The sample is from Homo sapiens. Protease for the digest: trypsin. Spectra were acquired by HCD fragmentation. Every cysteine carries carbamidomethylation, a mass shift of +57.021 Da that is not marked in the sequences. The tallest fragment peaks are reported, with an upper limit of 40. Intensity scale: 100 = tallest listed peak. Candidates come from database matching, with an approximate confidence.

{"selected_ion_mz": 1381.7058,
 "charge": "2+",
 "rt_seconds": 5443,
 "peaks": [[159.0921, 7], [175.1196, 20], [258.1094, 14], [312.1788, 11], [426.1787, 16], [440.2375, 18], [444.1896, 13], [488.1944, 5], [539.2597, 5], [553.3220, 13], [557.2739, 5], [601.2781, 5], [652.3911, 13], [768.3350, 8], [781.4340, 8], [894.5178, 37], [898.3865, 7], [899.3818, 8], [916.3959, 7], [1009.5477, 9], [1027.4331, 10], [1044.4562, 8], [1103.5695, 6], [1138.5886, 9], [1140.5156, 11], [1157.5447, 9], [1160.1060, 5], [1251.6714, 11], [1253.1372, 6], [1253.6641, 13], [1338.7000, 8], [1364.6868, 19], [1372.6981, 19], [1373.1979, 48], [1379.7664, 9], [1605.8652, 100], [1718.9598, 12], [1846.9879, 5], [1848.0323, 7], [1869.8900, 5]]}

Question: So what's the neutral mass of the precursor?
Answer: 2761.397 Da, the result of (m/z minus 1.00728) times 2.

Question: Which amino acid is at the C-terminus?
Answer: Arginine (R)

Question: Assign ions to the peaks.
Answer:
1605.8652 y13+
1373.1979 prec-NH3++
894.5178 y7+
175.1196 y1+
1372.6981 prec-H2O++
440.2375 y3+
426.1787 b3-H2O+
258.1094 b2+
652.3911 y5+
553.3220 y4+
444.1896 b3+
1718.9598 y14+
312.1788 y2+
1251.6714 y10+
1140.5156 b9-NH3+
1027.4331 b8-NH3+
1138.5886 y9+
1009.5477 y8+
1157.5447 b9+
1379.7664 y11+
1044.4562 b8+
781.4340 y6+
899.3818 b7-NH3+
768.3350 b6-NH3+
898.3865 b7-H2O+
159.0921 imm(W)
916.3959 b7+
1103.5695 y18++
488.1944 int(NNMQ)
1160.1060 y19++
539.2597 b4-H2O+
557.2739 b4+

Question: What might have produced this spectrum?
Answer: EQWLNNMQIPEKLEDLEVIQHR - very high

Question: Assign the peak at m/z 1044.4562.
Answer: m/z 1044.4562 represents b8+, namely the first 8 residues (EQWLNNMQ), charge 1+.

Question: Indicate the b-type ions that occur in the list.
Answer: b2, b3, b4, b7, b8 and b9.